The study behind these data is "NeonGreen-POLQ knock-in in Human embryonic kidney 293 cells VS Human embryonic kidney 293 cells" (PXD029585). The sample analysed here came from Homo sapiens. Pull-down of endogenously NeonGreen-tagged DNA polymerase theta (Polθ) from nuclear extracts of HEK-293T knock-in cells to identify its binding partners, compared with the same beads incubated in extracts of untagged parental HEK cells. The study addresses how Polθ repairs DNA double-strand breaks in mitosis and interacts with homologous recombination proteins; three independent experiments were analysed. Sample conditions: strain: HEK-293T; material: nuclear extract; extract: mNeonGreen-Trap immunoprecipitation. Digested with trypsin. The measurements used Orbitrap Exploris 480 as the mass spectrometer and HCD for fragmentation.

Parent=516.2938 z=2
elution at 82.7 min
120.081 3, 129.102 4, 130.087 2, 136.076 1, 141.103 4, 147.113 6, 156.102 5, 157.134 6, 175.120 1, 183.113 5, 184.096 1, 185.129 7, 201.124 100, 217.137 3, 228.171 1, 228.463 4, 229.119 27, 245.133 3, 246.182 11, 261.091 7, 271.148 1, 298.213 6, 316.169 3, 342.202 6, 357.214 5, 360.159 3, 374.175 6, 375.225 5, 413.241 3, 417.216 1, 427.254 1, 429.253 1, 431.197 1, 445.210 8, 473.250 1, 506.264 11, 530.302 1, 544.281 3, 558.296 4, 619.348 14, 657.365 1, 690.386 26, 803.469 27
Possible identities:
1) DILALMEVK, probability 0.99
Chemical formula: C46H82N10O14S; Theoretical neutral mass: 1030.5733 Da; Precursor mass error: -0.2 ppm; Intensity explained: 89%; Measured neutral mass: 1030.573 Da; Residues the ladder does not order: D1-I2
Explained peaks: y1+ = 147.113, y2+ = 246.182, y3+ = 375.225, y4+ = 506.264, y5+ = 619.348, y6+ = 690.386, y7+ = 803.469, b2+ = 229.119, b3+ = 342.202, b4+ = 413.241, b6+ = 657.365, y1-H2O+ = 129.102, y1-NH3+ = 130.087, y2-H2O+ = 228.171, y3-H2O+ = 357.214, a2+ = 201.124, int LA-CO = 157.134, int LA = 185.129, int LM-CO = 217.137, int LM = 245.133, int ME = 261.091, int ILA = 298.213, int ALM = 316.169, int MEV = 360.159, int LME = 374.175, int LALM = 429.253, int ALME = 445.210